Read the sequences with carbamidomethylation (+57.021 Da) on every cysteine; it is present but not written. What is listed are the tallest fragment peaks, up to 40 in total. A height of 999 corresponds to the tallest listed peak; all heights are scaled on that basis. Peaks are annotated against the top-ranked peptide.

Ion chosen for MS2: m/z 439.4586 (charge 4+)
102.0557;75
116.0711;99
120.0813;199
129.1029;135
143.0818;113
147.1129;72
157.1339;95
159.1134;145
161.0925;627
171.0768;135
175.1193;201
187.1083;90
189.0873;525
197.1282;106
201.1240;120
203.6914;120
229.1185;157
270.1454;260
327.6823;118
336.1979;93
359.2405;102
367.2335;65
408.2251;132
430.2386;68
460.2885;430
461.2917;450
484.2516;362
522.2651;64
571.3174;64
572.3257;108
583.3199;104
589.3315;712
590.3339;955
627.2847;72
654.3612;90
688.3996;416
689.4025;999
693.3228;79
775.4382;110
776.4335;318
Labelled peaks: no ion series assigned
Shortlist: no confident match
Precursor neutral mass: 1753.805 Da

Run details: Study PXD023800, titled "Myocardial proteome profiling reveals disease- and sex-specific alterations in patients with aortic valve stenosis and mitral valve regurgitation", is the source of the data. Taxon: Homo sapiens. The sample: run type: pooled QC; method: Q Exactive HF-X, label-free data-dependent acquisition, unfractionated. Protein digestion was performed with trypsin. Precursors were fragmented using HCD.